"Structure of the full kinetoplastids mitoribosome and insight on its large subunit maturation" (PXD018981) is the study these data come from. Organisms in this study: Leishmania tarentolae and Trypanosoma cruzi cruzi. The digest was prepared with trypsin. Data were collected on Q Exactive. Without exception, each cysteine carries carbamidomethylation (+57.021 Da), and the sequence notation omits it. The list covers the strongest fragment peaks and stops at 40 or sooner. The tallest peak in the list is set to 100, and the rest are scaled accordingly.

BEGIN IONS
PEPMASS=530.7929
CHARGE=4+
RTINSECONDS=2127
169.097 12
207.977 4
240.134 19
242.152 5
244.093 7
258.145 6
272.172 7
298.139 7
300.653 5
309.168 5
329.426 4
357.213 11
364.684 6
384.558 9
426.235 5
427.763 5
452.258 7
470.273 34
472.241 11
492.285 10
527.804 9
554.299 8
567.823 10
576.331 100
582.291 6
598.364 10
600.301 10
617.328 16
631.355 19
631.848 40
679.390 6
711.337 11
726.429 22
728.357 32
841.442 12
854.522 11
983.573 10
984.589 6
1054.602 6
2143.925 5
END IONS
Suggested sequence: KEVDQQLQPAEKQKPTPR
Match probability: 0.99
Mods: none; Molecular formula: C91H154N28O30; Theoretical neutral mass: 2119.1386 Da; Precursor error: +1.9 ppm; Matched intensity: 90%; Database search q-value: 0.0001; From protein: Pyruvate dehydrogenase E1 component subunit alpha (C3747_2g671, O96865); Species: Trypanosoma cruzi; Neutral mass: 2119.142 Da
Matched peaks:
PA internal 169.097
b2-H2O 240.134
QL internal 242.152
DQ internal 244.093
b2 258.145
y2 272.172
PAE internal 298.139
b5^2+ 300.653
b3 357.213
b6^2+ 364.684
y10^3+ 384.558
PAEK internal 426.235
y7^2+ 427.763
y4-H2O 452.258
y4 470.273
b4 472.241
y8^2+ 492.285
y9^2+ 527.804
y10-NH3^2+ 567.823
y10^2+ 576.331
b5-H2O 582.291
y5 598.364
b5 600.301
y11-H2O^2+ 631.355
y11-NH3^2+ 631.848
b6-NH3 711.337
y6 726.429
b6 728.357
b7 841.442
y7 854.522
y8 983.573
y9 1054.602